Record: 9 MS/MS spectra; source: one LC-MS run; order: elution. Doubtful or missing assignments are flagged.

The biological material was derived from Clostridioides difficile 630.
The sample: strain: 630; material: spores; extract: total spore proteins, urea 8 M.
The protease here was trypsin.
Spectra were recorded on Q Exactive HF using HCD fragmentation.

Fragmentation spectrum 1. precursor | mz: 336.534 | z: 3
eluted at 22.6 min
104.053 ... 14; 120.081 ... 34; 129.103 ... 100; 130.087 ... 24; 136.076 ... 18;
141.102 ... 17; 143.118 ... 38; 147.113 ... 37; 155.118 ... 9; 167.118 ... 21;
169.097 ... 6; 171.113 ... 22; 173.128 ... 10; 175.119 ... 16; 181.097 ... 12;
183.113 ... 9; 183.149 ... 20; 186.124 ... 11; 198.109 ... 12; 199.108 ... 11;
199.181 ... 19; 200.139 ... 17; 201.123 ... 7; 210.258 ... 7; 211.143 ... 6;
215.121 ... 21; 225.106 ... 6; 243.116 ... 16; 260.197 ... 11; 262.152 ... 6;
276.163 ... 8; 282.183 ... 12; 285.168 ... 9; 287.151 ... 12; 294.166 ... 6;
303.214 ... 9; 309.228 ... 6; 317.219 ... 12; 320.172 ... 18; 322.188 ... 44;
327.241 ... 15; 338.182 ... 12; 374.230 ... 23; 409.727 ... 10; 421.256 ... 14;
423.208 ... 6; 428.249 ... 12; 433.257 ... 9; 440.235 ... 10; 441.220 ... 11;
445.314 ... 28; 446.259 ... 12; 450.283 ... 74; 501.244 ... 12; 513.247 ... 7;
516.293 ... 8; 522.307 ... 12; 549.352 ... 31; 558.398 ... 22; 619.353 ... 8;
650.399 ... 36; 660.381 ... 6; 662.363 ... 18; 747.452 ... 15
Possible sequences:
* KMPTVFRK as its M+1 isotope (almost certain)
Modified residues: none
Elemental formula: C46H79N13O10S
Cleavages seen: 6 of 7
Source protein: Iron-sulfur protein (CD630_07300, Q189S3)
Fragment matches: 147.11 -> y1, 303.21 -> y2, 450.28 -> y3, 549.35 -> y4, 650.40 -> y5, 747.45 -> y6, 374.23 -> y6(2+), 129.10 -> y1-H2O, 130.09 -> y1-NH3, 433.26 -> y3-NH3, 243.12 -> b2-NH3, 440.24 -> b4-H2O, 441.22 -> b4-NH3, 104.05 -> imm. M, 120.08 -> imm. F

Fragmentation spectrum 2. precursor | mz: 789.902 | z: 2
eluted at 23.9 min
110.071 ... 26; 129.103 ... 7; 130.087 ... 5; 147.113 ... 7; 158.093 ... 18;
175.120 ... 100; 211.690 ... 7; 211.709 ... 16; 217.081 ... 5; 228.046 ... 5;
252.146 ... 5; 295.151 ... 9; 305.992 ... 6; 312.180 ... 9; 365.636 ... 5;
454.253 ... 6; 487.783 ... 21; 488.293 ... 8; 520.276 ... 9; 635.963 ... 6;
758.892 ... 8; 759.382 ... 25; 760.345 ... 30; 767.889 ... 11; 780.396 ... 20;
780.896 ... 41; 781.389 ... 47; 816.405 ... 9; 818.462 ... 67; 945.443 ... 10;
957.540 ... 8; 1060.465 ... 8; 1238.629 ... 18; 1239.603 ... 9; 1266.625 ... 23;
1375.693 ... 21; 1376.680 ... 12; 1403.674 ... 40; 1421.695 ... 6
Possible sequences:
* AGTNMERPGPLAAHR as its M+1 isotope (highly likely)
Modified residues: none
Elemental formula: C65H108N24O20S
Cleavages seen: 5 of 14
Source protein: D-proline reductase proprotein prdA (prdA, Q17ZY9)
Fragment matches: 175.12 -> y1, 312.18 -> y2, 454.25 -> y4, 818.46 -> y8, 487.78 -> y9(2+), 760.35 -> b7, 1266.63 -> b13, 1403.67 -> b14, 158.09 -> y1-NH3, 295.15 -> y2-NH3, 957.54 -> y9-NH3, 1238.63 -> a13, 1375.69 -> a14, 780.40 -> prec-H2O(2+), 780.90 -> prec-NH3(2+), 110.07 -> imm. H

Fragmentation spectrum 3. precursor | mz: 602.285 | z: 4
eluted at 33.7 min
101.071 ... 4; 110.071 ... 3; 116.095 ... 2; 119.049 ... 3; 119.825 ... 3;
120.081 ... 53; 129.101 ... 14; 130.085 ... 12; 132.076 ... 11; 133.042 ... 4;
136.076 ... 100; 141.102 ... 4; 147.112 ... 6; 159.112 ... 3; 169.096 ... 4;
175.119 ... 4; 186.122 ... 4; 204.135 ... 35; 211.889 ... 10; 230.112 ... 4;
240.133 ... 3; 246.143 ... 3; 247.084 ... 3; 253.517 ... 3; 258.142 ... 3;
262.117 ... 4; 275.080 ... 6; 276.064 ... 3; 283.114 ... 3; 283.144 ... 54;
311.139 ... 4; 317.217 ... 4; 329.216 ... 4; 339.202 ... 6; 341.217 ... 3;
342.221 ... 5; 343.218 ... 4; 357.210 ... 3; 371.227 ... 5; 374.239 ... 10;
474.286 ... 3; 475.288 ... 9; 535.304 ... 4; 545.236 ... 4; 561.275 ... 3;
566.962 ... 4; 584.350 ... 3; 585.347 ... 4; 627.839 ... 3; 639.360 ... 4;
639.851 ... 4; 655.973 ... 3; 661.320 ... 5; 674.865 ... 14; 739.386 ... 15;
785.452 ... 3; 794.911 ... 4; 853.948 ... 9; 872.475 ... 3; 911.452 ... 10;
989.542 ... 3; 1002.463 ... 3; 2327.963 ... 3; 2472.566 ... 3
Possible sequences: unassigned

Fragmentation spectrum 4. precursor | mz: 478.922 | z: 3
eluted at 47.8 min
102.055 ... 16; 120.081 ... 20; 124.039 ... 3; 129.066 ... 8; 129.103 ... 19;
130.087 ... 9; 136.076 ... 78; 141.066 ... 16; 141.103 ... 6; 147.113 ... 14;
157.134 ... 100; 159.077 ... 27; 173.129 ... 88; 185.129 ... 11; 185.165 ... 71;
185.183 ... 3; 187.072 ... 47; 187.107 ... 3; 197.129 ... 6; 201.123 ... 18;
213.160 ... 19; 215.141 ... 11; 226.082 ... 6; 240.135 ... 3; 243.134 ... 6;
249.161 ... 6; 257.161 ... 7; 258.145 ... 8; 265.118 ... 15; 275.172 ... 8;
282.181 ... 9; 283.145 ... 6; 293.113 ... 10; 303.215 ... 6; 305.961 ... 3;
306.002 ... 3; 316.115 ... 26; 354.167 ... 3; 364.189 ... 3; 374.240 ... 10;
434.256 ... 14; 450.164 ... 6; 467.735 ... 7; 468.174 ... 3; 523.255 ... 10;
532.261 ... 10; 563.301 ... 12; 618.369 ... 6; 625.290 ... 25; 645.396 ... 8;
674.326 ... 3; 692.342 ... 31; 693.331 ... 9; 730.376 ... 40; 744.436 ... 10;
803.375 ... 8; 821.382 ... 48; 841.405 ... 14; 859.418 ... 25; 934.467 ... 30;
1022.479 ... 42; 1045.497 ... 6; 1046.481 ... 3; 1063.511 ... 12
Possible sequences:
* IVSIYEGTSE[Dehydrated]VQK (less likely)
* IVSIYEGTS[Dehydrated]EVQK (less likely)
* IVSIYEGT[Dehydrated]SEVQK (less likely)
The peaks do not settle the modification site.
Source protein: Acyl-CoA dehydrogenase, short-chain specific (acdB, Q188I5)
Fragment matches (first sequence): 147.11 -> y1, 275.17 -> y2, 374.24 -> y3, 730.38 -> y7, 859.42 -> y8, 1022.48 -> y9, 213.16 -> b2, 129.10 -> y1-H2O, 130.09 -> y1-NH3, 257.16 -> y2-H2O, 258.15 -> y2-NH3, 841.41 -> y8-H2O, 282.18 -> b3-H2O, 185.17 -> a2, 364.19 -> int(SIY), 102.06 -> imm. E, 136.08 -> imm. Y

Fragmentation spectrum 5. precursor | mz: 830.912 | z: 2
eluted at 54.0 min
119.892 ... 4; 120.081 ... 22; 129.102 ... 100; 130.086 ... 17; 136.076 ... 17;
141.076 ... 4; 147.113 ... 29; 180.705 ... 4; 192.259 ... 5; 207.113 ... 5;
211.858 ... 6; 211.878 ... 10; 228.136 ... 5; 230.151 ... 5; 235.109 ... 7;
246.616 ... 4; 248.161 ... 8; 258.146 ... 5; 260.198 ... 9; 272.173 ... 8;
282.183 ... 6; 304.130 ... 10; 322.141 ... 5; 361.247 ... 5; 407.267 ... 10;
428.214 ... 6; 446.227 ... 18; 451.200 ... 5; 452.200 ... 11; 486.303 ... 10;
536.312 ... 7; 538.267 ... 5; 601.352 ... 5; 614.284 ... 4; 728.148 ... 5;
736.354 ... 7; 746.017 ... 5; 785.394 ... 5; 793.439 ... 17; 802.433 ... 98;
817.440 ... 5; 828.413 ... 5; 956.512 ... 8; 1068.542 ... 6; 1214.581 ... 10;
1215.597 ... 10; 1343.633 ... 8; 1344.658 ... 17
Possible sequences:
* STKEEEYASVEFLK as its M+1 isotope (almost certain)
Modified residues: none
Elemental formula: C74H114N16O27
Cleavages seen: 8 of 13
Source protein: Lipoprotein (CD630_07470, Q189U5)
Fragment matches: 147.11 -> y1, 260.20 -> y2, 407.27 -> y3, 536.31 -> y4, 793.44 -> y7, 956.51 -> y8, 1214.58 -> y10, 1343.63 -> y11, 446.23 -> b4, 129.10 -> y1-H2O, 130.09 -> y1-NH3, 1068.54 -> y9-NH3, 428.21 -> b4-H2O, 258.15 -> int(ASV), 304.13 -> int(YAS-H2O), 322.14 -> int(YAS), 120.08 -> imm. F, 136.08 -> imm. Y

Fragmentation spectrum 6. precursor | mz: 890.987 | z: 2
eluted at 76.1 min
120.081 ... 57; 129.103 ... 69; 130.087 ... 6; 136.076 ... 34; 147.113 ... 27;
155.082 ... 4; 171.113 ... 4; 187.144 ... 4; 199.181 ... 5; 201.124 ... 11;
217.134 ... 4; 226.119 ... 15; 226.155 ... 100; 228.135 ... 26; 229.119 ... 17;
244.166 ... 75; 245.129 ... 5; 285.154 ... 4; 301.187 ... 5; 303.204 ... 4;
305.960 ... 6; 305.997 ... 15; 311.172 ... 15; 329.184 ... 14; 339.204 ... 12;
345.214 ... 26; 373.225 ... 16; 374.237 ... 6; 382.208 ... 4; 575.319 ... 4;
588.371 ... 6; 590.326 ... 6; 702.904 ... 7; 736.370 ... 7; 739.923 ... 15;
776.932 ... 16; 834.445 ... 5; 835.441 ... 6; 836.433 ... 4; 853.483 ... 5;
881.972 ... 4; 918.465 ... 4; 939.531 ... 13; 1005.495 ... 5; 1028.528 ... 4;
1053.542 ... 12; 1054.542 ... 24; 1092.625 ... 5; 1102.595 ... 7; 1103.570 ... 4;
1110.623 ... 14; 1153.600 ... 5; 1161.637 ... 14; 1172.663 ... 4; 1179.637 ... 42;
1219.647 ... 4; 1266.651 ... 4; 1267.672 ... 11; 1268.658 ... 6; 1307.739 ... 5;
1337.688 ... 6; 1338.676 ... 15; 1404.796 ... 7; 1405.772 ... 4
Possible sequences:
* IDFPKPQIYYAVTPK as its M+1 isotope (almost certain)
Modified residues: none
Elemental formula: C87H130N18O22
Cleavages seen: 9 of 14
Source protein: Elongation factor G (EF-G) (fusA1, Q18CA6)
Fragment matches: 147.11 -> y1, 244.17 -> y2, 345.21 -> y3, 1179.64 -> y10, 590.33 -> y10(2+), 1307.74 -> y11, 1404.80 -> y12, 702.90 -> y12(2+), 229.12 -> b2, 939.53 -> b8, 1102.60 -> b9, 129.10 -> y1-H2O, 130.09 -> y1-NH3, 226.16 -> y2-H2O, 1161.64 -> y10-H2O, 201.12 -> a2, 881.97 -> prec-NH3(2+), 171.11 -> int(AV), 217.13 -> int(FP-CO), 226.12 -> int(PQ), 245.13 -> int(FP), 339.20 -> int(PQI), 373.23 -> int(FPK), 736.37 -> int(PQIYYA), 120.08 -> imm. F, 136.08 -> imm. Y

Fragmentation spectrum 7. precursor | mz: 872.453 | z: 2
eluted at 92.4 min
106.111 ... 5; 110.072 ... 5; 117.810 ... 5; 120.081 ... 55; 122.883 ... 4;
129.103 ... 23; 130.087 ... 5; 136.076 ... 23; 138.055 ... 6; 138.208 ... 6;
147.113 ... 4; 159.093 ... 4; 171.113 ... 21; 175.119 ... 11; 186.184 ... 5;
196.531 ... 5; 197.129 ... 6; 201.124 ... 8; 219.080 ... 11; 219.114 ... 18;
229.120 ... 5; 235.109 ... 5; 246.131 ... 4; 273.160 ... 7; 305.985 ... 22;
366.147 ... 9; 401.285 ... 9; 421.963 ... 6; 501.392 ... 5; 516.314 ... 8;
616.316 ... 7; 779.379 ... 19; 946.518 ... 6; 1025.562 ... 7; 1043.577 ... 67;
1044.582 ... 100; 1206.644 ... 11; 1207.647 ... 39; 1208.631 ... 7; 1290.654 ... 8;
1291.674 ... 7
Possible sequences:
* VAFAM[Oxidation]YPTSIEDLIR as its M+2 isotope (almost certain)
Modified residues: oxidation on M5
Elemental formula: C79H124N18O24S
Cleavages seen: 7 of 14
Source protein: SpoOJ/ParA/ParB/repB family protein (CD630_09960, Q18AJ7)
Fragment matches: 175.12 -> y1, 401.29 -> y3, 516.31 -> y4, 946.52 -> y8, 1043.58 -> y9, 1206.64 -> y10, 171.11 -> b2, 1025.56 -> y9-H2O, 366.15 -> int(FAM[Oxidation]), 120.08 -> imm. F, 136.08 -> imm. Y, 1044.58 -> y9 isotope, 1207.65 -> y10 isotope

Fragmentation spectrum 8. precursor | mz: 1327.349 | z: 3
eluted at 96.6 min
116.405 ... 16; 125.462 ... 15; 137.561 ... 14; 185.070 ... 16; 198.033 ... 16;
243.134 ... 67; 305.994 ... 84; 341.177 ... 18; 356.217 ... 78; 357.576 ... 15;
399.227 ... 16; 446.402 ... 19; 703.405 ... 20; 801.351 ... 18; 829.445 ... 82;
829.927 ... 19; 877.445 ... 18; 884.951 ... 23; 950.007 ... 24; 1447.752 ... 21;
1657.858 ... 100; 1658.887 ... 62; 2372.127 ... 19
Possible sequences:
* LEIITPDKYETYSEAVLDIQPIATKEEGELGSGITR as its M+1 isotope (about even)
* LEIITPDKYETYSEAVLDIQ[Deamidated]PIATKEEGELGSGITR (less likely)
Either deamidation, or the instrument picked a heavier isotope.
Fragment matches (first sequence): 703.41 -> y7, 1447.75 -> y14, 1657.86 -> y16, 829.45 -> y16(2+), 950.01 -> y18(2+), 243.13 -> b2, 356.22 -> b3, 877.45 -> b15(2+), 884.95 -> y17-NH3(2+), 399.23 -> int(AVLD)

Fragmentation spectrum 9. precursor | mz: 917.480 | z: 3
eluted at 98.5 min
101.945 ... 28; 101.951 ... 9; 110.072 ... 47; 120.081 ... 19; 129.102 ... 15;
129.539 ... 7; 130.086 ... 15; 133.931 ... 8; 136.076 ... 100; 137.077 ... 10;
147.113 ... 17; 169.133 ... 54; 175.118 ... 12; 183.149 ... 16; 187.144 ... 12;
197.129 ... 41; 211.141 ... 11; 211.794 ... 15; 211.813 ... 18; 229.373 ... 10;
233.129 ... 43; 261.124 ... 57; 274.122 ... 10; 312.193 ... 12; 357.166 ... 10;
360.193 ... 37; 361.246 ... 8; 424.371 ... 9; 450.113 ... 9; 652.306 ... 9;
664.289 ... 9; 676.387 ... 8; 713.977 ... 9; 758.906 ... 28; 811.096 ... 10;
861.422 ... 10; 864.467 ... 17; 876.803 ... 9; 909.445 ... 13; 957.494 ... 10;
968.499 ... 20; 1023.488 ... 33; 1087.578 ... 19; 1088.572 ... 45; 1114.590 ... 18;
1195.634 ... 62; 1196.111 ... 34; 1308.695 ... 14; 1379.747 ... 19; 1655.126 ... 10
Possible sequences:
* YPVYGTLDNPIHALNIYESLDTIK as its M+1 isotope (about even)
* YPVYGTLDN[Deamidated]PIHALNIYESLDTIK (less likely)
Either deamidation, or the instrument picked a heavier isotope.
Source protein: Sporulation protein yyac (CD630_01290, Q18CL8)
Fragment matches (first sequence): 147.11 -> y1, 361.25 -> y3, 676.39 -> y6, 968.50 -> y8, 1195.63 -> y10, 1308.70 -> y11, 1379.75 -> y12, 758.91 -> y13(2+), 261.12 -> b2, 360.19 -> b3, 909.45 -> b8, 1023.49 -> b9, 129.10 -> y1-H2O, 130.09 -> y1-NH3, 233.13 -> a2, 169.13 -> int(PV-CO), 197.13 -> int(PV), 110.07 -> imm. H, 136.08 -> imm. Y